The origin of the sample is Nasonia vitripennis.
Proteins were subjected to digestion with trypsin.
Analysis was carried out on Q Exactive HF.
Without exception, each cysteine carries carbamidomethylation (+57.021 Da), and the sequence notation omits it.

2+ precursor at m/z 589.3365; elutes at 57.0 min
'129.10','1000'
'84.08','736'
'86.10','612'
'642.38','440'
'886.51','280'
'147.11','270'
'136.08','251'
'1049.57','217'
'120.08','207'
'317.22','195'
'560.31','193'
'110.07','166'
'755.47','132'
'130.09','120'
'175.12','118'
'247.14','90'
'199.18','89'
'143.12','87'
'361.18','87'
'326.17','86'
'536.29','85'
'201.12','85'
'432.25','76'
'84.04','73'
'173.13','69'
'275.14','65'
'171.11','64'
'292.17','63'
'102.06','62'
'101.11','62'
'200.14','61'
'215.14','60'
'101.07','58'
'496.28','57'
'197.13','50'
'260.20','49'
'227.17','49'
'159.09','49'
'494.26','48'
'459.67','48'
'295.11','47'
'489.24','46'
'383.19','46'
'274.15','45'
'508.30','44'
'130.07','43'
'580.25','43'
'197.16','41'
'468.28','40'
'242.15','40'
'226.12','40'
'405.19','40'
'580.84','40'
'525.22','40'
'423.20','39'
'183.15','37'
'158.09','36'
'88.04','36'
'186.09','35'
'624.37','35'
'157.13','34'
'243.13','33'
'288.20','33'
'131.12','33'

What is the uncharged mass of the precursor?
With 1.00728 as the proton mass, (m/z − 1.00728) × 2 = 1176.658 Da.

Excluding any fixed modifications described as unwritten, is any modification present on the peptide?
No reportable modification.

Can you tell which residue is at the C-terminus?
It is lysine (K).

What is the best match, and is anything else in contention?
KYMLPLDGLK, high, 99%

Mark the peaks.
y1-18 (129.10) | imm(K-17) (84.08) | imm(L/I) (86.10) | y6 (642.38) | y8 (886.51) | y1 (147.11) | imm(Y) (136.08) | y9 (1049.57) | y3 (317.22) | y7 (755.47) | y1-17 (130.09) | int. GL-28 (143.12) | int. PLD (326.17) | b4 (536.29) | y4 (432.25) | b2-17 (275.14) | int. GL (171.11) | b2 (292.17) | a1 (101.11) | int. PLDGL (496.28) | y2 (260.20) | int. YM (295.11) | int. PLDG (383.19) | b2-18 (274.15) | a4 (508.30) | b3-18 (405.19) | b3 (423.20) | imm(D) (88.04) | y6-18 (624.37)

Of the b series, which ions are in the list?
b2, b3 and b4.